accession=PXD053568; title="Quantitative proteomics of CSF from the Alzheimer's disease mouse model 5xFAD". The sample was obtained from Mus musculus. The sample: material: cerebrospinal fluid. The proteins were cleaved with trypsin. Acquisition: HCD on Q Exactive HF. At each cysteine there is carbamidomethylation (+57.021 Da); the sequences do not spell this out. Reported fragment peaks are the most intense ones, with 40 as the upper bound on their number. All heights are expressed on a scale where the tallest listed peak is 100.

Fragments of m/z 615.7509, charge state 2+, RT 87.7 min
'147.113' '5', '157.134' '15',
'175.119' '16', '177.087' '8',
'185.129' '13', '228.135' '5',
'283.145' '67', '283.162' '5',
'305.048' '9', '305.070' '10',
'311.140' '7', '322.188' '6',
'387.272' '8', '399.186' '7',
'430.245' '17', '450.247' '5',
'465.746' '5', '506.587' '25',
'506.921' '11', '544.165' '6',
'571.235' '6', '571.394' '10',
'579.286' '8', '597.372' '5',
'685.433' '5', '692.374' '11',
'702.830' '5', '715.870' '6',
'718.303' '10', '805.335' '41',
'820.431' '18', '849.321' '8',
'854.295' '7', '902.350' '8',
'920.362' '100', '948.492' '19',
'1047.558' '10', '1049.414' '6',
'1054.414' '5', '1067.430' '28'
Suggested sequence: YFDSFGDLSSA, carrying a sodium ion in place of a proton (+21.982 Da) at an undetermined site
Confidence: 0.90
Observed mass: 1229.487 Da
Fragment assignments:
ion	m/z
y_2	177.09
a_2	283.15
b_2	311.14
y_6	571.24
y_7	718.30
y_8	805.34
b_7	854.30
y_9-H2O	902.35
y_9	920.36
y_10-H2O	1049.41
b_9	1054.41
y_10	1067.43